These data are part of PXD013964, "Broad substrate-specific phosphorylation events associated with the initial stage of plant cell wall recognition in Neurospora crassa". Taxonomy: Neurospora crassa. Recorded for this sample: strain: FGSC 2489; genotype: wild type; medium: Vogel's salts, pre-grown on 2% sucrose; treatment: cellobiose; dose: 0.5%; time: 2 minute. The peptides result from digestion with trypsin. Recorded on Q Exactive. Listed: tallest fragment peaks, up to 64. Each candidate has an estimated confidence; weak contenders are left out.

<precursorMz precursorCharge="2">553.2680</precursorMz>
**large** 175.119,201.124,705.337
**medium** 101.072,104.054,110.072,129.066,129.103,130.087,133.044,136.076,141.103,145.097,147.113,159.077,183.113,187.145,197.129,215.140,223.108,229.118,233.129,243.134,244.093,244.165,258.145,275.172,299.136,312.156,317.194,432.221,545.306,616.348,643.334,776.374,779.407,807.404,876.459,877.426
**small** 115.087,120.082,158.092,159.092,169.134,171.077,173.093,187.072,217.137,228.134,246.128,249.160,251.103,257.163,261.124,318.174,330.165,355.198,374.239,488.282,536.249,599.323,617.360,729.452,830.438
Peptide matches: {"DLTAC(cam)LDAAR": "near certain, 99%"}
Modifications: carbamidomethylation on C5 | Molecular formula: C44H76N14O17S | Theoretical neutral mass: 1104.5234 Da | Precursor mass error: -1.7 ppm | Taxon: Neurospora crassa | Measured neutral mass: 1104.521 Da | Order not shown by the fragments: D1-L2
Fragment assignments:
133.04 → C(cam) immonium
145.10 → int(TA-CO)
158.09 → y1-NH3
159.08 → int(DA-CO)
173.09 → int(TA)
175.12 → y1
187.07 → int(DA)
187.15 → int(LT-CO)
197.13 → int(LT-H2O)
201.12 → a2
215.14 → int(LT)
229.12 → b2
312.16 → b3-H2O
317.19 → y3
330.17 → b3
432.22 → y4
545.31 → y5
705.34 → y6
776.37 → y7
877.43 → y8